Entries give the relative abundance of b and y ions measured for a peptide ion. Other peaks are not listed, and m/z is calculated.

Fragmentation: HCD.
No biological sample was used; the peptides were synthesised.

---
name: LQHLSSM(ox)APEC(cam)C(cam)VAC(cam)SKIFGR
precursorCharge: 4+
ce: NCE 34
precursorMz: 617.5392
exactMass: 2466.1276
mz: [175.119, 232.140, 242.150, 290.166, 310.698, 354.214, 379.209, 407.200, 434.229, 442.718, 453.211, 469.747, 492.293, 519.282, 528.576, 552.255, 579.325, 599.297, 620.388, 666.357, 679.312, 707.420, 743.834, 792.360, 813.392, 827.879, 867.451, 884.429, 938.488, 1037.556, 1110.525, 1197.587, 1357.617, 1486.660]
int: [0.203, 0.211, 0.085, 0.023, 0.032, 0.056, 1.000, 0.250, 0.152, 0.042, 0.027, 0.177, 0.713, 0.135, 0.626, 0.062, 0.172, 0.277, 0.170, 0.181, 0.815, 0.378, 0.363, 0.887, 0.290, 0.100, 0.549, 0.353, 0.892, 0.339, 0.030, 0.198, 0.096, 0.022]
ion: ["y1", "y2", "b2", "b5++", "y5++", "y6++", "y3", "b7++", "y7++", "b8++", "y11+++", "y8++", "y4", "y9++", "y13+++", "y14+++", "b5", "y10++", "y5", "b6", "y11++", "y6", "y12++", "y13++", "b7", "y14++", "y7", "b8", "y8", "y9", "b10", "y10", "y11", "y12"]

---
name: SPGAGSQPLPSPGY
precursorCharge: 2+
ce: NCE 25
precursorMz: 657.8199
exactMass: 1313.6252
mz: [182.081, 185.092, 239.103, 242.114, 313.151, 336.155, 370.172, 423.187, 457.204, 520.240, 585.263, 633.324, 682.315, 730.377, 795.400, 858.436, 892.452, 979.484, 1002.489, 1133.559]
int: [0.028, 0.018, 0.014, 0.005, 0.019, 1.000, 0.006, 0.062, 0.017, 0.372, 0.153, 0.005, 0.013, 0.081, 0.430, 0.004, 0.016, 0.443, 0.003, 0.039]
ion: ["y1", "b2", "y2", "b3", "b4", "y3", "b5", "y4", "b6", "y5", "b7", "y6", "b8", "y7", "b9", "y8", "b10", "b11", "y10", "b13"]

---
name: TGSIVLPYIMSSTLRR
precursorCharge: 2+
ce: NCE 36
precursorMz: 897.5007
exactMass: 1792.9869
mz: [159.076, 175.119, 246.108, 359.193, 458.261, 612.332, 668.874, 718.408, 719.416, 818.466, 1126.604, 1162.618, 1223.656, 1336.741, 1435.809]
int: [0.057, 0.474, 0.722, 0.788, 0.541, 0.950, 0.347, 0.135, 0.047, 0.064, 0.052, 0.070, 1.000, 0.176, 0.048]
ion: ["b2", "y1", "b3", "b4", "b5", "y10++", "y11++", "y12++", "y6", "y14++", "y9", "b11", "y10", "y11", "y12"]

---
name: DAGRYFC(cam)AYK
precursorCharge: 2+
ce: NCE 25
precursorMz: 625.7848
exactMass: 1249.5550
mz: [147.113, 187.071, 244.093, 310.176, 381.213, 400.194, 426.191, 435.682, 471.200, 504.242, 532.753, 541.244, 552.732, 568.271, 688.312, 710.326, 851.376, 870.356, 941.393, 1064.498, 1104.457]
int: [0.337, 0.028, 0.020, 0.277, 0.064, 0.050, 0.015, 0.073, 0.091, 0.017, 0.077, 0.051, 0.031, 1.000, 0.033, 0.077, 0.067, 0.126, 0.565, 0.021, 0.470]
ion: ["y1", "b2", "b3", "y2", "y3", "b4", "y6++", "b7++", "b8++", "y7++", "y8++", "y4", "b9++", "y9++", "y5", "b6", "y6", "b7", "b8", "y8", "b9"]

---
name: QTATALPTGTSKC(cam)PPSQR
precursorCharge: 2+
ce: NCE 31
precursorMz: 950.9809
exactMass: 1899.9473
mz: [175.119, 230.114, 301.151, 473.235, 584.315, 586.320, 658.325, 714.867, 744.346, 1117.542, 1218.590, 1315.642, 1317.647, 1428.726, 1499.763]
int: [0.055, 0.064, 0.045, 0.051, 0.248, 0.050, 0.219, 0.082, 0.053, 0.070, 0.042, 1.000, 0.199, 0.140, 0.055]
ion: ["y1", "b2", "b3", "b5", "y5", "b6", "y12++", "y13++", "y6", "y10", "y11", "y12", "b13", "y13", "y14"]

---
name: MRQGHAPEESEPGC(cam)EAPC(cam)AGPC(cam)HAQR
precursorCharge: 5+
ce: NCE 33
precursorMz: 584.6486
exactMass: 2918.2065
mz: [175.119, 256.140, 288.149, 303.178, 305.648, 336.156, 341.166, 374.215, 384.682, 385.171, 389.693, 408.850, 413.193, 448.711, 454.214, 469.542, 473.229, 511.274, 518.735, 522.886, 528.727, 556.566, 562.251, 565.900, 577.253, 610.288, 612.772, 626.772, 671.304, 675.299, 677.293, 681.325, 703.810, 757.308, 768.357, 783.825, 785.819, 825.378, 834.345, 835.343, 848.346, 849.340, 883.865, 896.416, 907.420, 1036.463, 1056.446, 1123.495, 1153.499, 1224.536, 1252.537]
int: [0.052, 0.016, 0.012, 0.046, 0.025, 0.007, 0.040, 0.087, 0.056, 0.309, 0.017, 0.025, 0.094, 0.089, 0.074, 0.008, 0.012, 0.077, 0.149, 0.011, 0.225, 0.104, 0.143, 0.008, 1.000, 0.109, 0.250, 0.628, 0.028, 0.028, 0.046, 0.295, 0.201, 0.034, 0.129, 0.059, 0.033, 0.208, 0.027, 0.013, 0.051, 0.028, 0.010, 0.203, 0.025, 0.028, 0.069, 0.008, 0.047, 0.023, 0.081]
ion: ["y1", "y4++", "b2", "y2", "b5++", "y5++", "b6++", "y3", "y6++", "y10+++", "b7++", "y11+++", "y7++", "y8++", "b8++", "b13+++", "b4", "y4", "b9++", "b14+++", "y9++", "y15+++", "b10++", "b15+++", "y10++", "b5", "y11++", "b11++", "y5", "b12++", "y12++", "b6", "b13++", "y13++", "y6", "b14++", "y14++", "y7", "y15++", "y23+++", "b15++", "b23+++", "b16++", "y8", "b8", "b9", "y9", "b10", "y10", "y11", "b11"]